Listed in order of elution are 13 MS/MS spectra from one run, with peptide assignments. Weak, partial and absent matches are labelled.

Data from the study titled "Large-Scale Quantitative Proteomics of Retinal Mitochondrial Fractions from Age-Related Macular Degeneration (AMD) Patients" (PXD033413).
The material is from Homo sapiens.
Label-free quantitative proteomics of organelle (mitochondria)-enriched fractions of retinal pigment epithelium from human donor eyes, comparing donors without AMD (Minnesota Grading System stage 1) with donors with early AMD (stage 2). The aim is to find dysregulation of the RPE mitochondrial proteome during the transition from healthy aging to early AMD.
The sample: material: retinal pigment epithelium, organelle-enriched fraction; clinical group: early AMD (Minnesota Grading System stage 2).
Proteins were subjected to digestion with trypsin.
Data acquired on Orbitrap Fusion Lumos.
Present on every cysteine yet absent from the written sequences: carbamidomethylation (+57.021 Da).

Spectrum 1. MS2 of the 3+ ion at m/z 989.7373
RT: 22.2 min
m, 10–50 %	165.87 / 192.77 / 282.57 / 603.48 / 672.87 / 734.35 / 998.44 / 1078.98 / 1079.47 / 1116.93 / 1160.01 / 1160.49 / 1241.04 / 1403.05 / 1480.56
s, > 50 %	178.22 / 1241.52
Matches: unassigned

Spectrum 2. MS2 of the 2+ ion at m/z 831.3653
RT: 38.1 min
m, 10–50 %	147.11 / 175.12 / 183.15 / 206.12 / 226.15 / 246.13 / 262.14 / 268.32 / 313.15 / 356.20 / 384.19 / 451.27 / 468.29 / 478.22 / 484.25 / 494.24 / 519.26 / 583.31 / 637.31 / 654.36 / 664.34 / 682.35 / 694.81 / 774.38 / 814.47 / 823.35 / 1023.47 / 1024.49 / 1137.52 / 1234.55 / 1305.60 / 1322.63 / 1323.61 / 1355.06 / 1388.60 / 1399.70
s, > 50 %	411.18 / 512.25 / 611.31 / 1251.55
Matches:
1. CLHNNNFENALCR | 0.99
What each peak is:
- 1251.55: y(10)
- 512.25: y(8)^2
- 411.18: b(3)
- 694.81: y(11)^2
- 1137.52: y(9)
- 175.12: y(1)
- 246.13: a(2)
- 1234.55: y(10)-NH3
- 1023.47: y(8)
- 1388.60: y(11)
- 519.26: y(4)

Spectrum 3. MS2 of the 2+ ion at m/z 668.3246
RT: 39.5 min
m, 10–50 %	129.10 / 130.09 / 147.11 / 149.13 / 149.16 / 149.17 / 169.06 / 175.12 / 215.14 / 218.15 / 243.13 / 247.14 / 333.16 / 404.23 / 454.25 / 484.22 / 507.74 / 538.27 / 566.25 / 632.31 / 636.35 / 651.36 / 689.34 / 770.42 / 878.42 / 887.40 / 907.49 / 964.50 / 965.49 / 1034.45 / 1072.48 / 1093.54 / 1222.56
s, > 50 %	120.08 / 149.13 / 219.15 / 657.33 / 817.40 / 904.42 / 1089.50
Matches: no reliable match

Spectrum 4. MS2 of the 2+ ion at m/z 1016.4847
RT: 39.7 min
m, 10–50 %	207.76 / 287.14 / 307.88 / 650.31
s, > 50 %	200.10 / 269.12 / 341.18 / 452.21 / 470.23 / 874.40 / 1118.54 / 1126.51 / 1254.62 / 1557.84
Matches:
1. QASVTYQKPDKQEEFYA | 0.90
What each peak is:
- 1126.51: y(9)
- 470.23: b(5)-NH3
- 269.12: b(3)-H2O
- 200.10: b(2)
- 1254.62: y(10)
- 1118.54: b(10)
- 341.18: int(KPD)
- 650.31: b(6)
- 287.14: b(3)

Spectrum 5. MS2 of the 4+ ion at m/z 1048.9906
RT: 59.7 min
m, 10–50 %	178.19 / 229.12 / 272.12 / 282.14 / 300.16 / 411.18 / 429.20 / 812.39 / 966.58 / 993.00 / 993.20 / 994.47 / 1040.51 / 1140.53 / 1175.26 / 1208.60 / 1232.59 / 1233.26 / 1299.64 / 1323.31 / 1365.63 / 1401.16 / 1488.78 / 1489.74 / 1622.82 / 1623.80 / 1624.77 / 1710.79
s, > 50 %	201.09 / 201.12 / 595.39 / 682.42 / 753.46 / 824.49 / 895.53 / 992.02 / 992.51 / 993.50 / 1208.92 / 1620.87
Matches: no confident match

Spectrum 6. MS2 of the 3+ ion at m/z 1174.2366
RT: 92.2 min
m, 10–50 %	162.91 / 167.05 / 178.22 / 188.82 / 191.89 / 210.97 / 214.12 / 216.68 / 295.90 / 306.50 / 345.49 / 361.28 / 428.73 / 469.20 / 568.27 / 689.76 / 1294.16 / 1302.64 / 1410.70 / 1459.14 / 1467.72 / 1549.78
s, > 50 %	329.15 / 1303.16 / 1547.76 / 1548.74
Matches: no peptide assigned

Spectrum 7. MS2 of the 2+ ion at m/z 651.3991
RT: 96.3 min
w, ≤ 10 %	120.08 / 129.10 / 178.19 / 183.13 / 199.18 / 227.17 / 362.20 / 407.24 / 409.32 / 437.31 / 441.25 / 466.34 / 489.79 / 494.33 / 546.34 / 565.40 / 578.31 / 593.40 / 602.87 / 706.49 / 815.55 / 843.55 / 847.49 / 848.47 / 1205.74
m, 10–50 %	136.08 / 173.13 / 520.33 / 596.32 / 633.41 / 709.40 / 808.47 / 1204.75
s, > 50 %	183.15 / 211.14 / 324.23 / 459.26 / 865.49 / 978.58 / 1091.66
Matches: no peptide assigned

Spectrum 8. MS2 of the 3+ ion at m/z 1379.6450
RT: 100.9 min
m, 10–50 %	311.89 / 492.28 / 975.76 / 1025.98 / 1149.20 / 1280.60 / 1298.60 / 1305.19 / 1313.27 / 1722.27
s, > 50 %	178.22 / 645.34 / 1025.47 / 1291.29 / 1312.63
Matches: none found

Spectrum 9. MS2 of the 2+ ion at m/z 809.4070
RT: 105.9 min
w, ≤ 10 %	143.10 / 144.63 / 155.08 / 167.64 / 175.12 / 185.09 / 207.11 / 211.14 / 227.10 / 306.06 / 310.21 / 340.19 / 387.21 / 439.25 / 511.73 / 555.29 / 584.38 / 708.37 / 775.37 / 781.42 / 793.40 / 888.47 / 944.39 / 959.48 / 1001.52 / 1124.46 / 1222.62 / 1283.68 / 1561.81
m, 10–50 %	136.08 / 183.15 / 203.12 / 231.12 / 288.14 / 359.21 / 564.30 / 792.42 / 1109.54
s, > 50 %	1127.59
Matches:
1. VGSVCRHVLQFCR | 0.70
What each peak is:
- 175.12: y(1)
- 1283.68: b(11)
- 959.48: y(7)

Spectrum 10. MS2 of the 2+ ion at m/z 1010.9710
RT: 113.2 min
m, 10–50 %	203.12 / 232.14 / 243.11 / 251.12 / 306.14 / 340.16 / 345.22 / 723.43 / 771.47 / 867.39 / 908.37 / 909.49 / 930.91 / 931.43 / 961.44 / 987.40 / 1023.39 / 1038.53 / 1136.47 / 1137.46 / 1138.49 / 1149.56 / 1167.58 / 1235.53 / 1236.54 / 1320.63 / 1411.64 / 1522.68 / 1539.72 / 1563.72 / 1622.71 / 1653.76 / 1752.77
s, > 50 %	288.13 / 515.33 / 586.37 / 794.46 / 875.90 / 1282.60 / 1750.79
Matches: no peptide assigned
Part of the spectrum fits: ASFMGSTFNISLNKEEMEFQPNQEDEEDAHAGIIGR/4 at m/z 1011.21, with y(2) 232.14, b(3) 306.14, y(3) 345.22, y(5) 515.33, y(6) 586.37, y(7) 723.43, y(8) 794.46, y(9) 909.49, y(11) 1167.58, y(12) 1282.60, y(13) 1411.64, y(15) 1653.76, y(16) 1750.79

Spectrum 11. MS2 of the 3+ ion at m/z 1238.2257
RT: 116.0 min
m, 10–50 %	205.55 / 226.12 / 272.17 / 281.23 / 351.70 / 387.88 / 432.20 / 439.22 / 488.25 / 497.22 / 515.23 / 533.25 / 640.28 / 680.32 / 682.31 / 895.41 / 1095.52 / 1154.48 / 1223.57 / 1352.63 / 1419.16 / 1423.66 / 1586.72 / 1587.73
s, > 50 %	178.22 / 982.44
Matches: no peptide assigned
Part of the spectrum fits: CPGSLPEGQNNPQVCPYNLYAEQLSGSAFTCPR/3 at m/z 1237.89, with y(2) 272.17, y(3) 432.20, b(5) 515.23, y(4) 533.25, y(5) 680.32, y(8) 895.41, y(9) 982.44, y(12) 1352.63, y(13) 1423.66, y(14) 1586.72

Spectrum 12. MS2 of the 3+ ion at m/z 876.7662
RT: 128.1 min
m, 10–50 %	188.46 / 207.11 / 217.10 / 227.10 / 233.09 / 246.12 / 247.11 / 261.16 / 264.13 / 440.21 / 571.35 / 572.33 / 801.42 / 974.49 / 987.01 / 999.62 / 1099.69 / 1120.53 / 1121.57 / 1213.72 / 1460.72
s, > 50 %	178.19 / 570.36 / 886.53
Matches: none found

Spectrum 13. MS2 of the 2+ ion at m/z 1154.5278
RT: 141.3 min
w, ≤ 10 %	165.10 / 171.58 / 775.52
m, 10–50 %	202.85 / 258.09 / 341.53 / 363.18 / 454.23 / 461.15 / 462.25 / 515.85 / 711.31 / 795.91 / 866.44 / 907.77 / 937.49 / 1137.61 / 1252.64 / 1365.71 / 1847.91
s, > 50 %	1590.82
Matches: not identified